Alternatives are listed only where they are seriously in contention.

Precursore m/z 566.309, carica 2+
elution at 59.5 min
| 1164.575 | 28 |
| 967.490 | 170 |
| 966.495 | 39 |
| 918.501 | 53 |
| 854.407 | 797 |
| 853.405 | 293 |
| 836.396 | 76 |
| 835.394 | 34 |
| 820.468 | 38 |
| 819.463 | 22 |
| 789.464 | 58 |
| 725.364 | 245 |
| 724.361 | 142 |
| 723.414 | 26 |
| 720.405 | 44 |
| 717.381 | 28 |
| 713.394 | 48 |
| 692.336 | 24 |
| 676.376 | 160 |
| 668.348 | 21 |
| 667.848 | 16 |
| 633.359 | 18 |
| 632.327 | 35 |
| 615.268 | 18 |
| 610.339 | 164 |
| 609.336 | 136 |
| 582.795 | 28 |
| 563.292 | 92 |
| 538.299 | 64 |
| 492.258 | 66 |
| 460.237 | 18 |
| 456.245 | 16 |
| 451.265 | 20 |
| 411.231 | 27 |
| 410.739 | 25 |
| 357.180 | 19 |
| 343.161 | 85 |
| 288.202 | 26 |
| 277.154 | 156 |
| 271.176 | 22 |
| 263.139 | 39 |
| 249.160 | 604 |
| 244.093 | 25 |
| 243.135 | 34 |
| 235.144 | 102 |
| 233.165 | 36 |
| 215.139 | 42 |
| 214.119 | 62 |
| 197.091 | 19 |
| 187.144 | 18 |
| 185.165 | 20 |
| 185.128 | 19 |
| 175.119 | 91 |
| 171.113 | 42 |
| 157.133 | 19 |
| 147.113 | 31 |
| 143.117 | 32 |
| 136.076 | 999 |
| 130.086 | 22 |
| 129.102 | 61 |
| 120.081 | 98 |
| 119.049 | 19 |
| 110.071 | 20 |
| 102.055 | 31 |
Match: VNEILAPYGR
ID confidence: almost certain, 99%
Lower-ranked matches: none in contention
Modifications: none
Elemental formula: C51H82N14O15
Monoisotopic mass: 1130.6084 Da
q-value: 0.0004
Neutral mass: 1130.603 Da
Order not fixed by the main ion series: V1-N2, P7-G9
Ions assigned:
175.119,y1
492.258,y4
563.292,y5
676.376,y6
789.464,y7
918.501,y8
214.119,b2
343.161,b3
456.245,b4
197.091,b2-NH3
357.180,internal-NEI
102.055,Imm-E
136.076,Imm-Y
Looks chimeric with: YLEDASYLR (2+, m/z 565.28): b2 277.154, y2 288.202, y3 451.265, y4 538.299, y5 609.336, y6 724.361, y7 853.405, y8 966.495

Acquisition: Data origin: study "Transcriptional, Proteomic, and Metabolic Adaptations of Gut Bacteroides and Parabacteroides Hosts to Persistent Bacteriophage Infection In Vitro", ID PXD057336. Enzyme used for proteolysis: trypsin. The fragmentation method was HCD, and the measurements were made on Orbitrap Exploris 480.